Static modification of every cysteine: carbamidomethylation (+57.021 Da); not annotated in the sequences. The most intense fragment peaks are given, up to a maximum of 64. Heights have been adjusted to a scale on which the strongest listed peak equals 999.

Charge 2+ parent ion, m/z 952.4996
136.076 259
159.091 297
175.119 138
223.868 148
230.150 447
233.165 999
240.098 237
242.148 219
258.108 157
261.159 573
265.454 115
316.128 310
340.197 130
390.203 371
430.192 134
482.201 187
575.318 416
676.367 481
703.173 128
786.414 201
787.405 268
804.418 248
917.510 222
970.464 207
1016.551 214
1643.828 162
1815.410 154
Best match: FLEQQNQVLQTKWEL
ID confidence: 99%
Elemental formula: C87H134N22O26 | Calculated monoisotopic mass: 1902.9840 Da | Share of listed intensity explained: 76% | Cleavages seen: 6 of 14 | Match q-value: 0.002 | Measured neutral mass: 1902.985 Da | Termini: one end was not made by the enzyme
Identified fragments: immonium W (159.091); int(TK) (230.150); a2 (233.165); int(EQ-H2O) (240.098); int(LQ) (242.148); int(EQ) (258.108); b2 (261.159); int(WE) (316.128); b3 (390.203); y4 (575.318); y5 (676.367); y6-H2O (786.414); y6-NH3 (787.405); y6 (804.418); y7 (917.510); b8-NH3 (970.464)

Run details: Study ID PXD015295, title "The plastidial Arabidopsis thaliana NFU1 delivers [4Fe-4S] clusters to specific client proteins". This one is from Arabidopsis thaliana. Peptides were produced with trypsin as the protease. Spectrometer: Q Exactive. Fragments with a clear isotope pattern were recalculated as singly charged ions.